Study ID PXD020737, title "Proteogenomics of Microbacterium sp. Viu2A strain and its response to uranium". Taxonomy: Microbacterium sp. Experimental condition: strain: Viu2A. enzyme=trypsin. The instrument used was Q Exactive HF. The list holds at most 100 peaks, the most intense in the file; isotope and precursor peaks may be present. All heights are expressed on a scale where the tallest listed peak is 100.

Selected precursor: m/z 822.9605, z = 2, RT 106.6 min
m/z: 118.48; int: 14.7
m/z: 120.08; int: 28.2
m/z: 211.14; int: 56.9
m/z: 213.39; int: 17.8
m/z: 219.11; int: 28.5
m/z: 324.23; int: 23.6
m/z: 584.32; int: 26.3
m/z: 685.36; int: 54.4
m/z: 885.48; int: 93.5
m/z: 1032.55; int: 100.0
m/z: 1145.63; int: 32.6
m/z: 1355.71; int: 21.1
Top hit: FAAPLLFTVTPSAGPR 0.90
Modified residues: none
Calculated mass: 1643.9035 Da
Error: +1.8 ppm
Backbone bonds with an ion: 6 of 15
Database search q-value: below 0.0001
From protein: Galactokinase (galK, A0AAD3X2T3)
Precursor neutral mass: 1643.906 Da
Ions assigned:
imm. F: 120.08
internal PL: 211.14
b_2: 219.11
internal PLL: 324.23
y_6: 584.32
y_7: 685.36
y_9: 885.48
y_10: 1032.55
y_11: 1145.63